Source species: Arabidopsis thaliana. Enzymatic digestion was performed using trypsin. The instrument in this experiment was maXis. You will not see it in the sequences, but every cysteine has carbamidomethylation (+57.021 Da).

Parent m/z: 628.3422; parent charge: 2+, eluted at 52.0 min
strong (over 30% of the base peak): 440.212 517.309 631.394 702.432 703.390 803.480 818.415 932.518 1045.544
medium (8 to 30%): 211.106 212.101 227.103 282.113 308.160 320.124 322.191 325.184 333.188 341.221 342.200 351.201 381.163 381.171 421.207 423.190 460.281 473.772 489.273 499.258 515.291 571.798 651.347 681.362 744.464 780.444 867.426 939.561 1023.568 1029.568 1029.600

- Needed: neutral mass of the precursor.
  Neutral mass = 2 × (m/z − 1.00728) = 1254.670 Da.

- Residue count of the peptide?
  11 residues long.

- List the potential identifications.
  LPNLDWGATIR
Match probability: 99%

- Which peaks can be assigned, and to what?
  460.281 y(4), 517.309 y(5), 703.390 y(6), 818.415 y(7), 1045.544 y(9), 571.798 y(10)^2, 325.184 b(3), 867.426 b(8), 308.160 b(3)-NH3, 212.101 internal PN, 440.212 internal PNLD

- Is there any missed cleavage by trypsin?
  None present.

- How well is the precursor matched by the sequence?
  Theoretical m/z = 628.3433, thus error = -1.8 ppm.

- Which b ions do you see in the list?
  b3 and b8.

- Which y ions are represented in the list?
  y4, y5, y6, y7, y9 and y10.